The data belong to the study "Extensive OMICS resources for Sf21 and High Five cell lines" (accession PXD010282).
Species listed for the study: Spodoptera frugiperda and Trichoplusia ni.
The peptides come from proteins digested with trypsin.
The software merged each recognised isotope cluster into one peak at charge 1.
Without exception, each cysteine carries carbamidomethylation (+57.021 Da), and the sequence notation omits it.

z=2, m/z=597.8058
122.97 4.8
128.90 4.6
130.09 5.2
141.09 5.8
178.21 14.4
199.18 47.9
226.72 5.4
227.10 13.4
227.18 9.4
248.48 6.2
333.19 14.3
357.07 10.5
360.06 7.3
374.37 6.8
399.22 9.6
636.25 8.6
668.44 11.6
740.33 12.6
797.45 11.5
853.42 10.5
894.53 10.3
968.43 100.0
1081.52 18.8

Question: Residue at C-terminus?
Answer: Lysine, written K.

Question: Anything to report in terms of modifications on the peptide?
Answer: No, none to report.

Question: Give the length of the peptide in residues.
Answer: Length: 9 residues.

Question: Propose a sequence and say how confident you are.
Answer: {"LLDIEDYWK": "secure"}

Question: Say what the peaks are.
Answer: 130.09 [y1-NH3+] | 199.18 [a2+] | 227.18 [b2+] | 333.19 [y2+] | 740.33 [y5+] | 853.42 [y6+] | 968.43 [y7+] | 1081.52 [y8+]

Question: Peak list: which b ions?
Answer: b2.

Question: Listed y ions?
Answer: y2, y5, y6, y7 and y8.

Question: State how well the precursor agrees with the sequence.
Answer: Compared with the calculated m/z (597.8057), the error amounts to +0.2 ppm.

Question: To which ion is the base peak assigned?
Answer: The identity of the m/z 968.43 peak is y7+: the last 7 residues (DIEDYWK), charge 1+.